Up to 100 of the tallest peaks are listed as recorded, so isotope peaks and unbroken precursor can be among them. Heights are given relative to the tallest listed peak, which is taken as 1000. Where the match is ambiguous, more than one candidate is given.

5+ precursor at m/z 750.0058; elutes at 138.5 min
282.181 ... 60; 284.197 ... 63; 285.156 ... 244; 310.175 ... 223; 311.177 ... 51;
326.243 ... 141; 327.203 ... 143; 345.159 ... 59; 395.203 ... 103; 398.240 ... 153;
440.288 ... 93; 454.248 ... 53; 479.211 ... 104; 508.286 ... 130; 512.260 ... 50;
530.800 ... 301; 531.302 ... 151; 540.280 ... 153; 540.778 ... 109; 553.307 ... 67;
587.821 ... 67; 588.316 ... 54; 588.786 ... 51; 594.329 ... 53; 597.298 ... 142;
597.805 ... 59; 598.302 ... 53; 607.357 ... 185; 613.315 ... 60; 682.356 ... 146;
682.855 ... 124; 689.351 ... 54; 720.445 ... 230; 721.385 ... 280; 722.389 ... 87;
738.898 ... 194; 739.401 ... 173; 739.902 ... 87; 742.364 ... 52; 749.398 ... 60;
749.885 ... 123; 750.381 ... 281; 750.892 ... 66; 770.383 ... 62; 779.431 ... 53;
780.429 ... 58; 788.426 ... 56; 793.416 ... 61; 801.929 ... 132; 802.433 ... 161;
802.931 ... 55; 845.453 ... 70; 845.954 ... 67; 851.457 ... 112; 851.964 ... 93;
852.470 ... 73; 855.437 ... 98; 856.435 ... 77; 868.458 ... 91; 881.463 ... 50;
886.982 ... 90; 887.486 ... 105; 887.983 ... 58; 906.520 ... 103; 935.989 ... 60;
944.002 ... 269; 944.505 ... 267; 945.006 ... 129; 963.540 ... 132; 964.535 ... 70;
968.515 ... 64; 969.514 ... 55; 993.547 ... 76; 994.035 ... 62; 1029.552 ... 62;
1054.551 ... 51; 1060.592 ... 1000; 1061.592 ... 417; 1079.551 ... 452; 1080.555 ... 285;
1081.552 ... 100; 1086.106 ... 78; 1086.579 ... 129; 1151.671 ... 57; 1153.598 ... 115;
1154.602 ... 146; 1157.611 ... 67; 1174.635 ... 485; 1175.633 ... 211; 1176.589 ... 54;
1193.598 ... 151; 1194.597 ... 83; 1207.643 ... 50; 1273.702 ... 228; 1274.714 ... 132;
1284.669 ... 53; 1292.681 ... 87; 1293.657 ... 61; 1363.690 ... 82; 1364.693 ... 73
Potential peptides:
1. LSYDPIKDFKPIANVANVANVIAVNPNFPAKDYK - very strong, 99%
PTMs: none
Molecular formula: C174H269N43O49
Theoretical neutral mass: 3744.9879 Da
Intensity explained: 49%
Bonds covered: 19 of 33
Species: Cupriavidus metallidurans
Order not fixed by the main ion series: L1-D4, P5-I6, K7-F9, P11-N14, N25-N27, P29-A30, K31-D32, Y33-K34
Ion assignments:
internal-PIA 282.18
internal-VIA 284.20
internal-ANV 285.16
y2 310.18
y2 iso1 311.18
internal-NVI 327.20
internal-IANV 398.24
b4 479.21
b9^2 540.28
b9^2 iso1 540.78
y4 553.31
y10-NH3^2 588.79
y10^2 597.30
y10^2 iso1 597.81
y10^2 iso2 598.30
y12^2 682.36
y12^2 iso1 682.86
b6 689.35
y6 721.39
y6 iso1 722.39
y13^2 738.90
y13^2 iso1 739.40
y13^2 iso2 739.90
y14-H2O^2 779.43
y14^2 788.43
b14-NH3^2 793.42
b14^2 801.93
b14^2 iso1 802.43
b14^2 iso2 802.93
y15^2 845.45
y15^2 iso1 845.95
b15^2 851.46
b15^2 iso1 851.96
b15^2 iso2 852.47
y7 868.46
b16^2 886.98
b16^2 iso1 887.49
b16^2 iso2 887.98
b17^2 944.00
b17^2 iso1 944.51
b17^2 iso2 945.01
b18^2 993.55
b9 1079.55
b9 iso1 1080.56
b9 iso2 1081.55
y10-NH3 1176.59
y10 1193.60
y10 iso1 1194.60
b10 1207.64
y11 1292.68
y12 1363.69
y12 iso1 1364.69
Probable second peptide in the scan: ILVNPGWLVIYGR, charge 2, m/z 750.44; its peaks: b3 326.24, y3 395.20, b4 440.29, y4 508.29, y5 607.36, y6 720.45, y7 906.52, y8 963.54, y9 1060.59, y10 1174.64, y11 1273.70

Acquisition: Source species: Cupriavidus metallidurans CH34. Recorded for this sample: medium: Tris-buffered mineral salt medium with sodium gluconate. The peptides result from digestion with trypsin. The peptide ions were fragmented by HCD; the mass spectrometer was Orbitrap Exploris 480.